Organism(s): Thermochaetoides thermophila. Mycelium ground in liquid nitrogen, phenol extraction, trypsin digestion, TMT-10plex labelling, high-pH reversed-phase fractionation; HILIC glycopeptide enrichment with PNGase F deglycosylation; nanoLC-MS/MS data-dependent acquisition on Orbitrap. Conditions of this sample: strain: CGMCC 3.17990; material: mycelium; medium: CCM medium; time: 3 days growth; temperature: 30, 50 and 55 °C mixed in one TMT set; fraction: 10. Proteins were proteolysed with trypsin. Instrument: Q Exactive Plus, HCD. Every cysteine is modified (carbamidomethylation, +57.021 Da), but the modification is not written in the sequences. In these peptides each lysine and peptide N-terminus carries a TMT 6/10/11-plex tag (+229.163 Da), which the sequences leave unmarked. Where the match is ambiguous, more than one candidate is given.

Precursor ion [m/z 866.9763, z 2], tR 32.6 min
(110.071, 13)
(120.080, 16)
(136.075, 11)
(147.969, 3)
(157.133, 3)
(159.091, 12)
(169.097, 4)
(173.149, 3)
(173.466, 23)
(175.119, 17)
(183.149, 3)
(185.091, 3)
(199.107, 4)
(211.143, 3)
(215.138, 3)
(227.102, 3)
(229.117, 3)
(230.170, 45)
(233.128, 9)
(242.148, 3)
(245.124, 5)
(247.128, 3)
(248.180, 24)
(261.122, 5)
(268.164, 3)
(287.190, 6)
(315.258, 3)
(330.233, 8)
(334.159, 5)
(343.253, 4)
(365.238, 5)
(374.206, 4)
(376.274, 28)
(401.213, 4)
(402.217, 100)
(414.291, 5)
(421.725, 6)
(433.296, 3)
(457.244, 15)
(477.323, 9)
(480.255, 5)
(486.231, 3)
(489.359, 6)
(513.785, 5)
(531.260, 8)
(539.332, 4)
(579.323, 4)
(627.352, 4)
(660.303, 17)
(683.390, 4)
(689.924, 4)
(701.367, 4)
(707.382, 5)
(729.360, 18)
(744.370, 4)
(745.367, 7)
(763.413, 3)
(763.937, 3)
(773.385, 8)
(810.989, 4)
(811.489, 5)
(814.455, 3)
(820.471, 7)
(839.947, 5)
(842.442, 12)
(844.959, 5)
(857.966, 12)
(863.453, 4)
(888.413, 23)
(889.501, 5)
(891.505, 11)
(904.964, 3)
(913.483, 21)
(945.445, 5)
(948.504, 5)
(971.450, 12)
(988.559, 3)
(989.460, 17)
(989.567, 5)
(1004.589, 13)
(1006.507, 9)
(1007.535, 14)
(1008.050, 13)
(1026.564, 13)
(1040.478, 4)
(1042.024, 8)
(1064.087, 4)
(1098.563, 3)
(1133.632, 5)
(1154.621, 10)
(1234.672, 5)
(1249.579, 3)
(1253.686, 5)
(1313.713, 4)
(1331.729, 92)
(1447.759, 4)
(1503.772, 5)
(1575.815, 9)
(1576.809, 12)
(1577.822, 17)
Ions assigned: 175.119 = y1 +R, 480.255 = y4 +FAS, 579.323 = y5 +V, 707.382 = y6 +Q, 820.471 = y7 +I, 891.505 = y8 +A, 1004.589 = y9 +I, 1133.632 = y10 +E, 1234.672 = y11 +T, 1331.729 = y12 +P, 287.190 = b1 +G, 402.217 = b2 +D, 729.360 = b5 +PTE, 842.442 = b6 +I, 913.483 = b7 +A, 1026.564 = b8 +I, 1154.621 = b9 +Q, 1253.686 = b10 +V, 245.124 = y2-NH3, 1313.713 = y12-H2O, 701.367 = a5, 857.966 = precursor-H2O(2+), 120.080 = imm. F, 230.170 = cleaved tag
Peptide: GDPTEIAIQVFASR
Probability correct: 0.99
Elemental formula: C74[13C]4H126N19[15N]O24; Calculated monoisotopic mass: 1731.9358 Da; Precursor error: +1.3 ppm; Matched intensity: 45%; Protein: P-type Na(+) transporter (CTHT_0049790, G0SBC9); Precursor neutral mass: 1731.938 Da